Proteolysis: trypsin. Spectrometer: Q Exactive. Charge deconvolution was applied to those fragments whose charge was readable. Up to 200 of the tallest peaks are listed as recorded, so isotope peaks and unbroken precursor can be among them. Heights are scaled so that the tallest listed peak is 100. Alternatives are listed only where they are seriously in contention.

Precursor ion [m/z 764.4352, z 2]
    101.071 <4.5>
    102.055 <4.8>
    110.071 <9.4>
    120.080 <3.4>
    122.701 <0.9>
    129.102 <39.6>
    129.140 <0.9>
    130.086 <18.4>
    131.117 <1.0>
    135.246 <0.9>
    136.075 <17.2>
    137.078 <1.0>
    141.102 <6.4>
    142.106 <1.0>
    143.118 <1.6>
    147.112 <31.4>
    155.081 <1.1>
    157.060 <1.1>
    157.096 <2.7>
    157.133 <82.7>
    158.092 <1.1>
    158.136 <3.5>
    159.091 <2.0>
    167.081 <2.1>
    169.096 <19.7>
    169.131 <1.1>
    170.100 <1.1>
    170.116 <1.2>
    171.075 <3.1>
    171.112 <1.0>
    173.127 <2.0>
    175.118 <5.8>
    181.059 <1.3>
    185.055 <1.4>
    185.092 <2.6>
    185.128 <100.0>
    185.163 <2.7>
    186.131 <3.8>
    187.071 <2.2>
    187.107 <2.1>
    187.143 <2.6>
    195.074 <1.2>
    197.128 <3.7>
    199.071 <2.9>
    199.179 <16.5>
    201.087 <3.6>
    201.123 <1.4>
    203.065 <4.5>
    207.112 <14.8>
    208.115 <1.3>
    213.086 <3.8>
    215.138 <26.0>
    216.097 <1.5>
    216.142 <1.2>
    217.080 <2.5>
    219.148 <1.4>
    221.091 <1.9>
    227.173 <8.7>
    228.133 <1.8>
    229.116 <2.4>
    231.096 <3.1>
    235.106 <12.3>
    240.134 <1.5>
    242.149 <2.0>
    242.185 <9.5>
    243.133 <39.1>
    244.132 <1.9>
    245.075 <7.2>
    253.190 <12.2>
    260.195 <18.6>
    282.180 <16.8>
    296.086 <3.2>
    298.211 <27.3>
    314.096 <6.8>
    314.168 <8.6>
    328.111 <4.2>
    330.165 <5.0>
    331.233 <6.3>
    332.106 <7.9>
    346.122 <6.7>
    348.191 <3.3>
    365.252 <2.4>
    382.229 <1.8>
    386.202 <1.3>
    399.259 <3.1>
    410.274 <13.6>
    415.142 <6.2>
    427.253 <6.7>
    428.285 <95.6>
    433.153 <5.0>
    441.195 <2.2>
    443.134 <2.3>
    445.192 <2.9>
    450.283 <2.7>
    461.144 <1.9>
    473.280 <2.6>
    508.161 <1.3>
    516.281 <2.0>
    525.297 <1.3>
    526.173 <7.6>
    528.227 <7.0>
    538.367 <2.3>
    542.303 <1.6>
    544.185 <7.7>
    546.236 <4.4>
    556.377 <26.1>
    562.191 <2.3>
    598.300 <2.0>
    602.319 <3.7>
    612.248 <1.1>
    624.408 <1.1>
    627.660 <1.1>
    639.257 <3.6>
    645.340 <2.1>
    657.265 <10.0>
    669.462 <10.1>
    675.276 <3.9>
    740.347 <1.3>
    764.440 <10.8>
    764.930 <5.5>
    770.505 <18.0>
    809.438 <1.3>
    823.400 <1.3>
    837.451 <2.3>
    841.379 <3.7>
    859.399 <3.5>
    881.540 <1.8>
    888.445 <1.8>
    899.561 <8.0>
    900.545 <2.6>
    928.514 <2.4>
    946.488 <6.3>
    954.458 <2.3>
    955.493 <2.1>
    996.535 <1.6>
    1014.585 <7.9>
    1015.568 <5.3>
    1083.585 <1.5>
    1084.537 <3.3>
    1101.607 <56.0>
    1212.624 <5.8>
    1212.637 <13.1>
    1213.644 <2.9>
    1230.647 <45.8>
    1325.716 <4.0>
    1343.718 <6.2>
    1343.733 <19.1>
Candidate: ALIESDETLKPALK (confidence 0.99)
Intensity explained: 74% | Precursor neutral mass: 1526.856 Da
Fragment annotation: 102.055 is imm. E, 129.102 is y1-H2O, 130.086 is y1-NH3, 141.102 is int(PA-CO), 142.106 is int(PA-CO) isotope, 147.112 is y1, 157.133 is a2, 158.136 is a2 isotope, 169.096 is int(PA), 170.100 is int(PA) isotope, 185.055 is int(SD-H2O), 185.128 is b2, 186.131 is b2 isotope, 187.143 is int(TL-CO), 197.128 is int(TL-H2O), 199.071 is int(ES-H2O), 199.179 is int(LI-CO), 203.065 is int(SD), 213.086 is int(ET-H2O), 215.138 is int(TL), 216.142 is int(TL) isotope, 217.080 is int(ES), 227.173 is int(LI), 231.096 is int(ET), 242.185 is y2-H2O, 243.133 is int(IE), 245.075 is int(DE), 260.195 is y2, 282.180 is int(PAL), 298.211 is b3, 314.096 is int(ESD-H2O), 328.111 is int(DET-H2O), 330.165 is int(IES), 331.233 is y3, 332.106 is int(ESD), 346.122 is int(DET), 399.259 is a4, 410.274 is y4-H2O, 427.253 is b4, 428.285 is y4, 433.153 is int(SDET), 445.192 is int(IESD), 450.283 is y8++, 542.303 is y10-H2O++, 556.377 is y5, 669.462 is y6, 740.347 is b7-H2O, 770.505 is y7, 859.399 is b8, 881.540 is y8-H2O, 1014.585 is y9, 1101.607 is y10, 1212.637 is y11-H2O, 1213.644 is y11-H2O isotope, 1230.647 is y11, 1325.716 is y12-H2O, 1343.733 is y12